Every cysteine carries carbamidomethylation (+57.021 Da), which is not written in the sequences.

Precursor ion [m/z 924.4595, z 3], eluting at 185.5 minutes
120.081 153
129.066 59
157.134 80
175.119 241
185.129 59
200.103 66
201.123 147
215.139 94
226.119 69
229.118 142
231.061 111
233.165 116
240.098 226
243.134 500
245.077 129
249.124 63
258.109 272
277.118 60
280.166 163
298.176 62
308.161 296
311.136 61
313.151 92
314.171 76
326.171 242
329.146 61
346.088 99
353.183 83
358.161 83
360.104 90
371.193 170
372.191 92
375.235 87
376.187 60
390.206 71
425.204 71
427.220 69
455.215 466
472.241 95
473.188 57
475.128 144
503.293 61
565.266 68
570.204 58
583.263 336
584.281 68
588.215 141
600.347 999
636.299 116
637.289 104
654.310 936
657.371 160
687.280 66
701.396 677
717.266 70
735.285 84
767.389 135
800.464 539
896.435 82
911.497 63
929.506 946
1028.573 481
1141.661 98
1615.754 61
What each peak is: {"y1": 175.119, "y3": 375.235, "y4": 503.293, "y5": 600.347, "y6": 701.396, "y7": 800.464, "y8": 929.506, "y9": 1028.573, "y10": 1141.661, "b3": 326.171, "b4": 455.215, "b6": 654.310, "b7": 767.389, "b8": 896.435, "y8-H2O": 911.497, "b3-H2O": 308.161, "b5-H2O": 565.266, "b6-H2O": 636.299, "b6-NH3": 637.289, "a3": 298.176, "a4": 427.220, "internal AL-CO": 157.134, "internal AL": 185.129, "internal QA": 200.103, "internal VT": 201.123, "internal TL": 215.139, "internal PQ": 226.119, "internal ID": 229.118, "internal DD": 231.061, "internal EQ-H2O": 240.098, "internal LE": 243.134, "internal DE": 245.077, "internal EF-CO": 249.124, "internal EQ": 258.109, "internal EF": 277.118, "internal EQA-H2O": 311.136, "internal PQS": 313.151, "internal ALE": 314.171, "internal EQA": 329.146, "internal DDD": 346.088, "internal LEQ-H2O": 353.183, "internal DEL": 358.161, "internal DDE": 360.104, "internal LEQ": 371.193, "internal FID": 376.187, "internal TLEQ": 472.241, "internal DDEL": 473.188, "internal DDDE": 475.128, "immonium F": 120.081}
Sequence: (pyro)-QTLEQALEFIDDDELVEVTPQSIR, near certain
PTMs: cyclisation to pyroglutamate on the N-terminus
Chemical formula: C121H191N29O45
Monoisotopic mass: 2770.3549 Da
Error: +0.6 ppm
Organism: Proteus mirabilis
Order not shown by the fragments: Q1-L3, Q5-A6, F9-E14, S22-I23

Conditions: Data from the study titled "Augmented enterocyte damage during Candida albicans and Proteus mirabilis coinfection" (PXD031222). The study's record names Candida albicans and Proteus mirabilis HI4320. Recorded for this sample: strain: HI4320; medium: KBM cell culture medium; treatment: none (unconditioned medium); time: 5 h. The protease used was trypsin. The peptides were measured on Q Exactive HF.